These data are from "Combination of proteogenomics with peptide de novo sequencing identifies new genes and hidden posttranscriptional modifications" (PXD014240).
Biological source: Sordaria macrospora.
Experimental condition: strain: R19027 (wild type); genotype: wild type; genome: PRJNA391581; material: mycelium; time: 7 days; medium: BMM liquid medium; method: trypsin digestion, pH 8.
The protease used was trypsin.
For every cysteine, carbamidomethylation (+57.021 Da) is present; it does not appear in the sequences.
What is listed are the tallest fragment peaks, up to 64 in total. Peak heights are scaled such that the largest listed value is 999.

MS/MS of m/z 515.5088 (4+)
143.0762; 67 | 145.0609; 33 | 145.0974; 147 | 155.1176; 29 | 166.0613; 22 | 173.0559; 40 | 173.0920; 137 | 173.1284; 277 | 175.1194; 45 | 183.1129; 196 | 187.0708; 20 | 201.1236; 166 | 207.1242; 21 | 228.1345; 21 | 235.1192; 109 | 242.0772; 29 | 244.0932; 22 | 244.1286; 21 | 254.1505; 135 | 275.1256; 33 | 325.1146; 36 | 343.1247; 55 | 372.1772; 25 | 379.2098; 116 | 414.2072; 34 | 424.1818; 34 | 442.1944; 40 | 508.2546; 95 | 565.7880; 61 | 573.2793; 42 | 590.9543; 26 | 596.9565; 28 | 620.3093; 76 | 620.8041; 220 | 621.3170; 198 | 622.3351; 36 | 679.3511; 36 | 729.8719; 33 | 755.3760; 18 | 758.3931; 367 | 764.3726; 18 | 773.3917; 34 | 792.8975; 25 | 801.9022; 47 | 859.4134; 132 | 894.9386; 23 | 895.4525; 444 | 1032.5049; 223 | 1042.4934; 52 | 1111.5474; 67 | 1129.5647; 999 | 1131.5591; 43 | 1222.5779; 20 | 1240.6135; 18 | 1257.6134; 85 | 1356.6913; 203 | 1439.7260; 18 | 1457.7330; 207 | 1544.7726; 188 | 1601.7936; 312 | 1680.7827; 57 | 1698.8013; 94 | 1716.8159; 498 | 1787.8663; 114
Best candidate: VTAAN(+0.98)GSTVQPHHHLEGFR (55%); or VTAANGSTVQ(+0.98)PHHHLEGFR (5%)
Localization is not certain.
Precursor neutral mass: 2058.006 Da
Assigned peaks (top candidate):
175.1194	y1
379.2098	y3
508.2546	y4
758.3931	y6
895.4525	y7
1032.5049	y8
1129.5647	y9
1257.6134	y10
1356.6913	y11
1457.7330	y12
1544.7726	y13
1601.7936	y14
1716.8159	y15
1787.8663	y16
620.3093	y17^3+
201.1236	b2
1680.7827	b16
1111.5474	y9-H2O
1240.6135	y10-NH3
620.8041	y10-NH3^2+
1439.7260	y12-H2O
764.3726	y13-NH3^2+
792.8975	y14-NH3^2+
1698.8013	y15-H2O
183.1129	b2-H2O
254.1505	b3-H2O
173.1284	a2
145.0609	internal GS
145.0974	internal TA-CO
173.0559	internal N(+0.98)G
173.0920	internal TA
187.0708	internal AN(+0.98)
207.1242	internal PH-CO
228.1345	internal VQ
235.1192	internal PH
244.0932	internal AN(+0.98)G
244.1286	internal TAA
275.1256	internal HH
372.1772	internal PHH